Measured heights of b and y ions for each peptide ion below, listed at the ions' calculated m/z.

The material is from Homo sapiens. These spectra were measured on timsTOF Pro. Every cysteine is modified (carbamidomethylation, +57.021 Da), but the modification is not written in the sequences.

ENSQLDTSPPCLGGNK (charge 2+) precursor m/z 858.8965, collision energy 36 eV
572.267/40 b5
745.366/41 y7
788.342/38 b7
842.419/100 y8
875.374/46 b8
929.451/28 y9

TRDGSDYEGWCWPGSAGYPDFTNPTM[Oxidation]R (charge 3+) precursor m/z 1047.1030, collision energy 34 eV
373.183/14 b3
430.204/67 b4
520.255/37 y4
547.750/92 y9++
632.263/60 b6
634.298/42 y5
664.254/65 b11++
693.311/36 y12++
735.345/27 y6
757.294/58 b12++
805.820/100 b13++
813.865/58 y15++
882.414/73 y7
913.365/65 b16++
941.876/33 b17++
981.391/25 b9
986.919/42 y17++
997.441/6 y8
1023.408/34 b18++
1094.494/32 y9
1327.501/27 b11
1513.580/15 b12
1626.722/31 y15

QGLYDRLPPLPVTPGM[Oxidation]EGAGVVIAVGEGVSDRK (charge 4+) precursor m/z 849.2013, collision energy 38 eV
303.214/49 y2
462.235/26 b4
577.322/55 b10++
625.848/100 b11++
661.363/68 y6
675.382/61 b12++
725.906/70 b13++
728.910/30 y15++
757.420/39 y16++
790.405/30 y7
847.427/39 y8
972.496/66 y20++
1017.532/49 y10
1023.020/38 y21++
1153.636/17 b10

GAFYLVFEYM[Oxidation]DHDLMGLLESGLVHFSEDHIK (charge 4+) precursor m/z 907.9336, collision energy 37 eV
276.134/48 b3
438.217/62 y7++
552.282/96 b5
651.350/19 b6
805.912/100 y14++
875.426/35 y7
890.965/60 y16++
1012.485/10 y8
1281.659/4 y11

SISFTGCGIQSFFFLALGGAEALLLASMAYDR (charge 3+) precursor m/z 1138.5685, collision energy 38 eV
407.182/100 y7++
740.877/34 y14++
926.440/40 y8
1051.488/36 b10
1138.520/33 b11
1138.593/57 y21++

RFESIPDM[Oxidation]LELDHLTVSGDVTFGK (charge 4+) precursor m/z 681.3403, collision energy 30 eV
433.219/91 b3
452.250/51 y4
496.729/33 b8++
520.251/87 b4
551.319/59 y5
562.303/19 y11++
633.336/100 b5
666.346/16 y6
688.346/42 y13++
723.367/23 y7
744.888/64 y14++
809.410/47 y15++
810.399/67 y8
845.415/38 b7
856.919/51 b14++
865.952/37 y16++
907.443/40 b15++
909.468/43 y9
939.469/57 y17++
956.977/16 b16++
992.451/10 b8
996.983/27 y18++
1010.515/39 y10
1045.509/31 y19++
1105.535/29 b9
1123.599/15 y11

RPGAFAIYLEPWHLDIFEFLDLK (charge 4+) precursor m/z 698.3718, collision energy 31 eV
382.220/75 b4
438.740/57 b8++
488.308/73 y4
529.288/70 b5
600.325/37 b6
713.409/65 b7
788.414/93 y12++
836.940/100 y13++
876.473/15 b8
901.462/9 y14++
958.004/68 y15++
1039.535/34 y16++

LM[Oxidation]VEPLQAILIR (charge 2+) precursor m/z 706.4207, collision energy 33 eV
261.127/91 b2
360.195/60 b3
401.287/92 y3
489.238/82 b4
514.371/43 y4
585.408/36 y5
586.291/53 b5
713.467/85 y6
826.551/19 y7
827.433/28 b7
898.470/49 b8
923.604/100 y8
1011.554/26 b9
1052.646/34 y9
1151.715/51 y10

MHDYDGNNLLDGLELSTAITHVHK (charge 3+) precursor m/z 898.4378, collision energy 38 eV
284.172/72 y2
497.277/56 y9++
520.299/73 y4
547.197/31 b4
587.253/21 b10++
618.341/93 y11++
621.347/66 y5
662.224/43 b5
673.278/70 b12++
734.431/67 y6
794.341/82 b14++
805.468/53 y7
817.449/49 y15++
833.288/25 b7
850.883/92 b15++
906.516/85 y8
993.548/49 y9
1016.545/63 y19++
1060.415/30 b9
1106.632/54 y10
1205.571/6 b22++
1213.103/100 y22++
1345.548/38 b12

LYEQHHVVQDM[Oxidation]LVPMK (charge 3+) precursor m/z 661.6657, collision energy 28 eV
375.206/67 y3
404.690/87 b6++
454.225/83 b7++
474.274/57 y4
503.759/73 b8++
538.778/82 y9++
698.819/49 b11++
734.394/89 y6
755.361/59 b12++
804.896/100 b13++
808.374/35 b6
849.421/95 y7
853.921/82 y14++
907.442/30 b7
935.453/41 y15++
977.479/57 y8
1006.510/48 b8

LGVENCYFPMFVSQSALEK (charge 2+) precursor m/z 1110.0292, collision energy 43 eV
276.155/7 y2
389.239/56 y3
399.224/66 b4
513.267/48 b5
547.309/51 y5
673.297/67 b6
675.367/76 y6
762.399/59 y7
836.361/77 b7
861.468/65 y8
983.429/100 b8
1008.536/99 y9
1080.482/35 b9
1236.629/94 y11
1383.698/7 y12
1457.659/38 b12

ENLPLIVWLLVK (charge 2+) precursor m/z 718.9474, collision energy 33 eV
244.093/70 b2
357.177/100 b3
472.349/52 y4
567.314/56 b5
658.429/59 y5
680.398/39 b6
757.497/72 y6
870.581/49 y7
1080.718/64 y9

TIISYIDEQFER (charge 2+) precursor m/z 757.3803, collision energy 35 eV
215.139/34 b2
304.162/21 y2
328.223/50 b3
415.255/33 b4
451.230/25 y3
578.318/19 b5
579.289/33 y4
691.403/23 b6
708.331/32 y5
806.429/23 b7
823.358/74 y6
935.472/22 b8
936.442/22 y7
1063.531/17 b9
1099.505/31 y8
1186.537/100 y9
1299.622/32 y10

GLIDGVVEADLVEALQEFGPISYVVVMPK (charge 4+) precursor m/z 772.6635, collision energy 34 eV
244.166/47 y2
284.197/99 b3
375.206/58 y3
456.245/80 b5
474.274/74 y4
555.314/86 b6
566.825/71 y10++
573.343/83 y5
595.336/83 y11++
654.382/48 b7
668.870/95 y12++
672.411/100 y6
783.425/75 b8
835.475/65 y7
854.462/90 b9
922.507/41 y8
969.489/36 b10
1035.591/29 y9
1082.573/56 b11
1132.643/55 y10
1189.665/25 y11